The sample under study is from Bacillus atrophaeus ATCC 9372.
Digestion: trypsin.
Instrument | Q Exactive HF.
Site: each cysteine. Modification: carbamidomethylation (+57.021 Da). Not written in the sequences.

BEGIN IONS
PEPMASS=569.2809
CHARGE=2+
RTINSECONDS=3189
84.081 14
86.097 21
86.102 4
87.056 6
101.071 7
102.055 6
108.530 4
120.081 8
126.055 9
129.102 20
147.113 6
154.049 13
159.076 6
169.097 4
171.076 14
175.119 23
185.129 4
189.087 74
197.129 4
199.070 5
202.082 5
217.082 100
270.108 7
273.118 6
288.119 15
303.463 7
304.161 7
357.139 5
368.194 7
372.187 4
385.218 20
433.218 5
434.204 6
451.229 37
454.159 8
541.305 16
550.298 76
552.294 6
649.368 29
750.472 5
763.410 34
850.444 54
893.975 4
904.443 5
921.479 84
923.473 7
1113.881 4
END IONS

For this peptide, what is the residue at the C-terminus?
Arginine, symbol R.

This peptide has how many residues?
10 residues long.

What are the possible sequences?
1. SEASNVVFER | 0.99

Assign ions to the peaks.
87.056 -> immonium N, 102.055 -> immonium E, 120.081 -> immonium F, 159.076 -> int(AS), 175.119 -> y1, 189.087 -> a2, 199.070 -> b2-H2O, 202.082 -> int(SN), 217.082 -> b2, 270.108 -> b3-H2O, 273.118 -> int(ASN), 288.119 -> b3, 304.161 -> y2, 357.139 -> b4-H2O, 372.187 -> int(ASNV), 433.218 -> y3-H2O, 434.204 -> y3-NH3, 451.229 -> y3, 550.298 -> y4, 649.368 -> y5, 763.410 -> y6, 850.444 -> y7, 921.479 -> y8

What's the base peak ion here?
The ion observed at m/z 217.082 is b2. It represents the first 2 residues (SE), charge 1+.

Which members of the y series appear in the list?
y1, y2, y3, y4, y5, y6, y7 and y8.

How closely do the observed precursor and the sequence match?
Calculated m/z 569.2804 implies an error of +0.9 ppm.